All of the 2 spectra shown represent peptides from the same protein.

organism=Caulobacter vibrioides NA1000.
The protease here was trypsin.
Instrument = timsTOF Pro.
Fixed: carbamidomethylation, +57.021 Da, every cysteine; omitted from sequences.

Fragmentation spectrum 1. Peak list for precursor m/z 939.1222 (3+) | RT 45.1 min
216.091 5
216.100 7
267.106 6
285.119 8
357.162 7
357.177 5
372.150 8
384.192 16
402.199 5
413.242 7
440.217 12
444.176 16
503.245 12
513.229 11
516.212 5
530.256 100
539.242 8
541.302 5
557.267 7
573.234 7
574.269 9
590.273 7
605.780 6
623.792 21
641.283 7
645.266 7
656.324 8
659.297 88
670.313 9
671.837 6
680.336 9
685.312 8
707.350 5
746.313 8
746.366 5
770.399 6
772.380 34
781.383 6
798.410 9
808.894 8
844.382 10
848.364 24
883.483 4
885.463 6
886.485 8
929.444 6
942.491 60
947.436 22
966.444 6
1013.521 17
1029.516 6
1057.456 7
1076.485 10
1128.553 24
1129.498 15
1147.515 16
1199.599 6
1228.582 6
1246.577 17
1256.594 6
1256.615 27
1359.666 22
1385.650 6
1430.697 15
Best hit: NTSVTSEEVEAVLAEGADAGLIEPEER
Match probability: 99%
Assigned peaks: 530.256: y(4) | 659.297: y(5) | 942.491: y(8) | 772.380: y(6) | 1256.615: y(12) | 848.364: b(8) | 1128.553: y(10) | 1359.666: b(13) | 947.436: b(9) | 1013.521: y(9) | 1246.577: b(12) | 1147.515: b(11) | 384.192: b(4)-18 | 1430.697: b(14) | 1129.498: b(11)-18 | 503.245: b(5) | 513.229: y(4)-17 | 1076.485: b(10) | 285.119: b(3)-18 | 641.283: y(5)-18 | 216.100: b(2) | 413.242: EAVL internal | 590.273: b(6) | 1385.650: y(13) | 885.463: y(7) | 1228.582: b(12)-18 | 1199.599: y(11) | 357.177: DAGL internal | 402.199: b(4)

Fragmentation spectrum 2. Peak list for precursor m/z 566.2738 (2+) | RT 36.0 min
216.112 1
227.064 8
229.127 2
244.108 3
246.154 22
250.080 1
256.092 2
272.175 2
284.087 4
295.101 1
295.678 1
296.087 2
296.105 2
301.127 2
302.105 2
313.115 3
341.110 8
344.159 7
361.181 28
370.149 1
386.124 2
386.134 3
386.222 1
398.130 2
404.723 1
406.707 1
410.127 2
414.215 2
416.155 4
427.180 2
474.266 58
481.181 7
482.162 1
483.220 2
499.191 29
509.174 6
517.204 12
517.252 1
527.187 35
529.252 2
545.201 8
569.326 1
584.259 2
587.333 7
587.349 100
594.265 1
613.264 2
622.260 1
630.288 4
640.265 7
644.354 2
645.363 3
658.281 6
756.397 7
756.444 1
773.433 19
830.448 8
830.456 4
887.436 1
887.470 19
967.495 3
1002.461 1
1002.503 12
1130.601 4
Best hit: EDGGWLIDAR
Match probability: 99%
Assigned peaks: 587.349: y(5) | 474.266: y(4) | 527.187: b(5)-18 | 361.181: y(3) | 246.154: y(2) | 773.433: y(6) | 887.470: y(8) | 517.204: a(5) | 1002.503: y(9) | 227.064: b(2)-18 | 545.201: b(5) | 341.110: b(4)-18 | 830.448: y(7) | 756.397: y(6)-17 | 344.159: y(3)-17 | 640.265: b(6)-18 | 658.281: b(6) | 284.087: b(3)-18 | 416.155: DGGW internal | 630.288: a(6) | 244.108: GW internal | 414.215: GGWL internal | 301.127: GGW internal | 229.127: y(2)-17 | 216.112: GW-28 internal

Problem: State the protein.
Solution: Magnesium and cobalt efflux protein corC-like protein (CCNA_00369, A0A0H3C5Q3).

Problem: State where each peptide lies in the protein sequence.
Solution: NTSVTSEEVEAVLAEGADAGLIEPEER (175-201), EDGGWLIDAR (353-362).

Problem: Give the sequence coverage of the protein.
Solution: Residues covered: 37; residues in the protein: 437; coverage: 8%.